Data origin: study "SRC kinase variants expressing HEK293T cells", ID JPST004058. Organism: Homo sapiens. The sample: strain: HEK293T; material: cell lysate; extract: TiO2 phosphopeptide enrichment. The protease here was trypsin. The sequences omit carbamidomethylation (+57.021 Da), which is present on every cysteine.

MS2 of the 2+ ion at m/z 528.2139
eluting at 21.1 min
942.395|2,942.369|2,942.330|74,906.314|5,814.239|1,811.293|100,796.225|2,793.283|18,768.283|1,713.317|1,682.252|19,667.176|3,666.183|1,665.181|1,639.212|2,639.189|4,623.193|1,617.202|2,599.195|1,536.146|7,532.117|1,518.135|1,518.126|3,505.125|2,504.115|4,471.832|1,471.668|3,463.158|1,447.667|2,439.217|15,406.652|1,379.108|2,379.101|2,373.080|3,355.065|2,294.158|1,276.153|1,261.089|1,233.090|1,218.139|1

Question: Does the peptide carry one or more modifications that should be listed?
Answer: Yes, list phosphorylation on Y4.

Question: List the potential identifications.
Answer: IMEY[Phospho]YEK (confidence 99%)

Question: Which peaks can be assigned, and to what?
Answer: 276.15 (y2), 439.22 (y3), 682.25 (y4), 811.29 (y5), 942.33 (y6), 471.67 (y6(2+)), 617.20 (b4), 793.28 (y5-H2O), 463.16 (y6-NH3(2+)), 599.20 (b4-H2O), 261.09 (int ME), 373.08 (int EY[Phospho]), 665.18 (int EY[Phospho]YE)